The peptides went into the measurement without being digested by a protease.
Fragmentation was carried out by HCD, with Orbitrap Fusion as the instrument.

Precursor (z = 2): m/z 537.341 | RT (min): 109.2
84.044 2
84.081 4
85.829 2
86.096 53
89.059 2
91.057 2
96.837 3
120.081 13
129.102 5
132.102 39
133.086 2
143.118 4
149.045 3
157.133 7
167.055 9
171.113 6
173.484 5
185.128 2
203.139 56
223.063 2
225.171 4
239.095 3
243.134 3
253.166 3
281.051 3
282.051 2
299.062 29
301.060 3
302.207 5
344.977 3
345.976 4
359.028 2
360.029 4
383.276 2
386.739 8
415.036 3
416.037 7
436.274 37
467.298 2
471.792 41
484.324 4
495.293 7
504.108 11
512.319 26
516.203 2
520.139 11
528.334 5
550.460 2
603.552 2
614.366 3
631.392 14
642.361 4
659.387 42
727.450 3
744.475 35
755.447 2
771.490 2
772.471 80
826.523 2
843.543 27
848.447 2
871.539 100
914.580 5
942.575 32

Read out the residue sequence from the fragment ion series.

Neutral mass 1072.667 Da (precursor m/z 537.341, 2+).

With water plus a proton (19.018) as the starting point, the y ladder from the C-terminus reads:
y1 132.102: +113.084 = L/I
y2 203.139: +71.037 = A
y3 302.207: +99.068 = V
Between the last y ion and the whole peptide (MH+): 771.47 = residues left unassigned

Starting from a proton (1.007), the b series reads from the N-terminus:
b(n) 383.276: +382.269 = residues left unassigned
b(n) 512.319: +129.043 = E
b(n) 659.387: +147.068 = F
b(n) 772.471: +113.084 = L/I
b(n) 871.539: +99.068 = V
b(n) 942.575: +71.036 = A
MH+ less water exceeds the last b ion by 113.09, corresponding to L/I

So far the sequence reads [382.269]EFLVAL, with masses in place of the unread parts. I and L are not distinguished.

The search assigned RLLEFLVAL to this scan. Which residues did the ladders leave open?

RLL weighs 382.269, for the gap of 382.269.
Peptide mass: 1072.664 Da (calculated).

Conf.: high, 99%
Ion assignments: 132.102 is y(1)+; 203.139 is y(2)+; 302.207 is y(3)+; 383.276 is b(3)+; 512.319 is b(4)+; 659.387 is b(5)+; 772.471 is b(6)+; 386.739 is b(6)++; 871.539 is b(7)+; 436.274 is b(7)++; 942.575 is b(8)+; 471.792 is b(8)++; 185.128 is y(2)-H2O+; 253.166 is b(2)-NH3+; 495.293 is b(4)-NH3+; 642.361 is b(5)-NH3+; 755.447 is b(6)-NH3+; 484.324 is a(4)+; 631.392 is a(5)+; 744.475 is a(6)+; 843.543 is a(7)+; 914.580 is a(8)+; 528.334 is p-H2O++; 143.118 is int. VA-CO; 171.113 is int. VA; 243.134 is int. LE; 84.044 is immonium E-H2O; 86.096 is immonium L/I; 120.081 is immonium F